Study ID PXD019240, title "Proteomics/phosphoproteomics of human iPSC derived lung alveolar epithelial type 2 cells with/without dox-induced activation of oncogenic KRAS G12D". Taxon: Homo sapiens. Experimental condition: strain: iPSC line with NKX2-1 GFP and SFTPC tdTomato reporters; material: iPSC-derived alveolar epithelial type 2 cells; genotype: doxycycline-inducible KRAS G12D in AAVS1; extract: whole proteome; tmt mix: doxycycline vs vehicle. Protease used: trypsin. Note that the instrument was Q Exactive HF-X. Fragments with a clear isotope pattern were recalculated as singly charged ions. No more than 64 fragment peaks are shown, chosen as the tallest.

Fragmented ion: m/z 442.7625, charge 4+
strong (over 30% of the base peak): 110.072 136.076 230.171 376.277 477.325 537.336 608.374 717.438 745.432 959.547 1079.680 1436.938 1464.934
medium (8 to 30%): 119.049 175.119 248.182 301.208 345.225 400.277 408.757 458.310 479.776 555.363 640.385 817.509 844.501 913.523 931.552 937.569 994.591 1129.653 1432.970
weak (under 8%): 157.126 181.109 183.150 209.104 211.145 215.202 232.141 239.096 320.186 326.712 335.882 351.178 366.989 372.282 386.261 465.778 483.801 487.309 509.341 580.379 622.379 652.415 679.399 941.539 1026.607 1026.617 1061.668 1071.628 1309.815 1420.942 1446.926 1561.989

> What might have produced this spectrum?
{"(+229.16)-AVHAHVNLGYTK(+229.16)": "confident"}

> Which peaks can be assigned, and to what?
H immonium (110.072); Y immonium (136.076); HA-CO internal (181.109); HA internal (209.104); whole tag (230.171); b1 (301.208); b7(3+) (320.186); HVN internal (351.178); a2 (372.282); y1 (376.277); b2 (400.277); y2 (477.325); b7(2+) (479.776); a3 (509.341); b3 (537.336); a4 (580.379); b4 (608.374); y3-H2O (622.379); y3 (640.385); y4-H2O (679.399); a5 (717.438); b5 (745.432); b6 (844.501); b8 (1071.628)

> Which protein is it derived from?
Protein NipSnap homolog 3A (NIPSNAP3A, Q9UFN0), residues 168 to 179.